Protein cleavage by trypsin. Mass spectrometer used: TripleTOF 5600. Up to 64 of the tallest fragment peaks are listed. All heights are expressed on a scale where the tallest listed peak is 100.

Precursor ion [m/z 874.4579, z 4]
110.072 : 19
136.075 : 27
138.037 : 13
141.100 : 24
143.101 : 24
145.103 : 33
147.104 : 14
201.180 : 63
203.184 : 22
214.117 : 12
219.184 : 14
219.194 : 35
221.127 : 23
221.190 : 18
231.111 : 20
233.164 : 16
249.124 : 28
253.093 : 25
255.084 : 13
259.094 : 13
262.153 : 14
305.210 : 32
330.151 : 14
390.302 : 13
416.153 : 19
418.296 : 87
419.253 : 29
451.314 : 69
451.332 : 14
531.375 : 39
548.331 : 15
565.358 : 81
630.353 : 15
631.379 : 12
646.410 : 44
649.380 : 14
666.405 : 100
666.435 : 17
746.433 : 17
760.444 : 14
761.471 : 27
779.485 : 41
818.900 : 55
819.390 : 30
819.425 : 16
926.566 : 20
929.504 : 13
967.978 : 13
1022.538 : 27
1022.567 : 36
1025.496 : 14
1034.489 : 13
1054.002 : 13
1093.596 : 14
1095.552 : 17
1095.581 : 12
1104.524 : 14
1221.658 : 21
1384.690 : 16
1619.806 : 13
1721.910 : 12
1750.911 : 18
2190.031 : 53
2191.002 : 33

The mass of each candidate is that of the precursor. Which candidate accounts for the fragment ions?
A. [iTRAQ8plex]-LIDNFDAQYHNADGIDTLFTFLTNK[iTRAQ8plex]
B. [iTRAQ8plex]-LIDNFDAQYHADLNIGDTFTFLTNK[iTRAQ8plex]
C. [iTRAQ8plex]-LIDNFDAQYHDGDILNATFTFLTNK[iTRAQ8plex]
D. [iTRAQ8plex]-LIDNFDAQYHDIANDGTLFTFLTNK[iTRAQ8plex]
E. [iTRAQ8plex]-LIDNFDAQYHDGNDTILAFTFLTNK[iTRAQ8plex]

Pick D, [iTRAQ8plex]-LIDNFDAQYHDIANDGTLFTFLTNK[iTRAQ8plex]. Count the b and y ions that match: 15 for A, 14 for B, 14 for C, 18 for D and 14 for E.

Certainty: 0.99
Fragment annotation: 110.072 H immonium, 136.075 Y immonium, 221.127 int. FT-CO, 231.111 int. FT-H2O, 249.124 int. FT, 253.093 int. HD, 305.210 cleaved tag, 390.302 a1, 416.153 int. YHD, 418.296 b1, 451.314 y1, 531.375 b2, 548.331 y2-NH3, 565.358 y2, 646.410 b3, 649.380 y3-NH3, 666.405 y3, 760.444 b4, 761.471 y4-H2O, 779.485 y4, 818.900 b11²⁺, 926.566 y5, 967.978 b14²⁺, 1022.538 b6, 1025.496 b15²⁺, 1054.002 b16²⁺, 1093.596 b7, 1104.524 b17²⁺, 1221.658 b8, 1384.690 b9, 2190.031 b17-H2O, 2191.002 b17-NH3